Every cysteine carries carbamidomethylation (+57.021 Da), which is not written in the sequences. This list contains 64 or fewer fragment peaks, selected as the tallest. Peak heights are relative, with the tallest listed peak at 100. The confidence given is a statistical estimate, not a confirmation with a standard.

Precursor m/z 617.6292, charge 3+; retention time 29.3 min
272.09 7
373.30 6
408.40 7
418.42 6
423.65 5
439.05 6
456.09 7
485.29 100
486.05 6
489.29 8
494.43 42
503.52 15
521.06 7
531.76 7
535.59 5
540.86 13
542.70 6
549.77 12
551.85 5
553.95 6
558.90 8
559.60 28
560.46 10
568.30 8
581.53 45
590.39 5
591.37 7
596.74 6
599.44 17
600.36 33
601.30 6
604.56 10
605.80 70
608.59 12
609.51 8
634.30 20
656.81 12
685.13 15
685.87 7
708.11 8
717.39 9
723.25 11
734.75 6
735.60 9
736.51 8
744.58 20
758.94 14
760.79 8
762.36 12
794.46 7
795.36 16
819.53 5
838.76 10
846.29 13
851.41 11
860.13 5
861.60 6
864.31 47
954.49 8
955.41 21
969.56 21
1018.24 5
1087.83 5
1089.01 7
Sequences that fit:
1. VGCFGLTEPGAGTDASGVR, very high
Modified residues: only the fixed ones
Chemical formula: C77H123N23O28S
Theoretical neutral mass: 1849.8629 Da
Share of listed intensity explained: 40%
Cleavages seen: 7 of 18
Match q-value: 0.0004
Taxon: Anaerotignum neopropionicum
Precursor neutral mass: 1849.866 Da
Residues whose order the peaks leave open: V1-L6, P9-A11, G12-D14, G17-R19
Fragment ions:
272.09 7 unassigned
373.30 6 unassigned
408.40 7 unassigned
418.42 6 y4
423.65 5 unassigned
439.05 6 unassigned
456.09 7 unassigned
485.29 100 y11-H2O^2
486.05 6 unassigned
489.29 8 y5
494.43 42 y11^2
503.52 15 unassigned
521.06 7 unassigned
531.76 7 unassigned
535.59 5 unassigned
540.86 13 unassigned
542.70 6 unassigned
549.77 12 y12-H2O^2
551.85 5 unassigned
553.95 6 unassigned
558.90 8 y12^2
559.60 28 unassigned
560.46 10 unassigned
568.30 8 unassigned
581.53 45 unassigned
590.39 5 unassigned
591.37 7 unassigned
596.74 6 unassigned
599.44 17 unassigned
600.36 33 y13-H2O^2
601.30 6 unassigned
604.56 10 unassigned
605.80 70 unassigned
608.59 12 unassigned
609.51 8 unassigned
634.30 20 b6
656.81 12 y14-H2O^2
685.13 15 unassigned
685.87 7 unassigned
708.11 8 unassigned
717.39 9 b15^2 or b7-H2O
723.25 11 unassigned
734.75 6 unassigned
735.60 9 unassigned
736.51 8 unassigned
744.58 20 unassigned
758.94 14 y16-H2O^2
760.79 8 b16^2
762.36 12 y8
794.46 7 unassigned
795.36 16 unassigned
819.53 5 unassigned
838.76 10 b18^2 or y17-H2O^2
846.29 13 b8-H2O
851.41 11 unassigned
860.13 5 unassigned
861.60 6 unassigned
864.31 47 b8
954.49 8 unassigned
955.41 21 unassigned
969.56 21 unassigned
1018.24 5 unassigned
1087.83 5 unassigned
1089.01 7 unassigned

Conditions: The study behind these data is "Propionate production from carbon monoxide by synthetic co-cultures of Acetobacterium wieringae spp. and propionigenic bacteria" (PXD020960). Organisms in this study: Acetobacterium wieringae and Anaerotignum neopropionicum DSM 3847. The sample: strain: Acetobacterium wieringae strain JM + Anaerotignum neopropionicum DSM 3847; material: cell pellet; treatment: carbon monoxide with 20 mM acetate; medium: basal medium with 1 mM formate, 0.1 g/L yeast extract, 20 mM acetate, CO/N2/CO2 (50:30:20) headspace; time: day 15; extract: SDS lysate, in-gel trypsin digest; fraction: gel slice 2. The enzyme used for digestion was trypsin. Fragment spectra were generated by CID and measured on LTQ Orbitrap. Expect fragment mass errors of up to 0.5 m/z.